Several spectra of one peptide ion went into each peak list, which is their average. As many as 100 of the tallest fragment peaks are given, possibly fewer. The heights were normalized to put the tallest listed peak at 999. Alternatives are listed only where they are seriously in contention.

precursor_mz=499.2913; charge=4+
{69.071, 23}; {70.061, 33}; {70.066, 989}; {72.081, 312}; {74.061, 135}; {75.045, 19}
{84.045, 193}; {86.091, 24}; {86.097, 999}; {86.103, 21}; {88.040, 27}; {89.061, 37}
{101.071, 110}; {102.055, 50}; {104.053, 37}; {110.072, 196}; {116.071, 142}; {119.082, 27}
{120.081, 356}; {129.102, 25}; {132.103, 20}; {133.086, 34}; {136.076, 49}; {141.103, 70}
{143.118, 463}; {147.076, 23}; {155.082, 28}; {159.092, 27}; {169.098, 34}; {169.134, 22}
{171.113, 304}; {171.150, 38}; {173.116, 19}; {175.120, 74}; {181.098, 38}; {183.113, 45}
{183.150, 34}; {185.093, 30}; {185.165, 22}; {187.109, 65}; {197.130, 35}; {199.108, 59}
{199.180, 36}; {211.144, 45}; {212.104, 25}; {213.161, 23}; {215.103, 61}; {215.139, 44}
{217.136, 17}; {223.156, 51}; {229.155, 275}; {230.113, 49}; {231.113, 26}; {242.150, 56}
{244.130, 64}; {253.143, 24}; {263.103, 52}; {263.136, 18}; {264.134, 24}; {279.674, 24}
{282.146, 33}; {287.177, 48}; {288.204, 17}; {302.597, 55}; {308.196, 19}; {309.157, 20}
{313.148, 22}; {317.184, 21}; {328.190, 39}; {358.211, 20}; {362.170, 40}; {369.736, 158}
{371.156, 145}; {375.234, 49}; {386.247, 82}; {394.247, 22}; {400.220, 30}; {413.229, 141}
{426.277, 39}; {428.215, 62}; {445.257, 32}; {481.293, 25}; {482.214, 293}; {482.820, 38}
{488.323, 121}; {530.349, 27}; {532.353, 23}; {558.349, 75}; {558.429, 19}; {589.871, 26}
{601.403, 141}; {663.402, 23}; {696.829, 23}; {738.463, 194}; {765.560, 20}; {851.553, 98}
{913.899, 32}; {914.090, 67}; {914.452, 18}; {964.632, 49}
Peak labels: y1+ +R at 175.120, y2+ +L at 288.204, y3+ +S at 375.234, y4+ +L at 488.323, y5+ +I at 601.403, y6+ +H at 738.463, y6++ at 369.736, y7+ +I at 851.553, y7++ at 426.277, y8+ +L at 964.632, y8++ at 482.820, y9++ +V at 532.353, y10++ +D at 589.871, y11++ +F at 663.402, b2+ +GL at 171.113, b3+ +A at 242.150, y3-NH3+ at 358.211, a2+ at 143.118, internal-AP-CO at 141.103, internal-AP at 169.098, internal-PT-H2O at 181.098, internal-VL-CO at 185.165, internal-DV-CO at 187.109, internal-PT at 199.108, internal-TQ-H2O at 212.104, internal-VL at 213.161, internal-DV at 215.103, internal-TQ at 230.113, internal-FD at 263.103, internal-DVL at 328.190, internal-FDV at 362.170, internal-PTTQ at 428.215, immonium P at 70.066, immonium V at 72.081, immonium T at 74.061, immonium Q-NH3 at 84.045, immonium L/I at 86.097, immonium D at 88.040, immonium Q at 101.071, immonium H at 110.072, immonium F at 120.081
Peptide: GLAPTTQFDVLIHILSLR
Estimated probability: 0.99
Alternatives: -
Mods: none | Calculated monoisotopic mass: 1993.1360 Da | Share of listed intensity explained: 68% | Backbone bonds with an ion: 13 of 17 | Taxon: Escherichia coli | Residues whose order the peaks leave open: G1-L2, P4-Q7

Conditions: Sample species: Escherichia coli. Precursors were fragmented using HCD.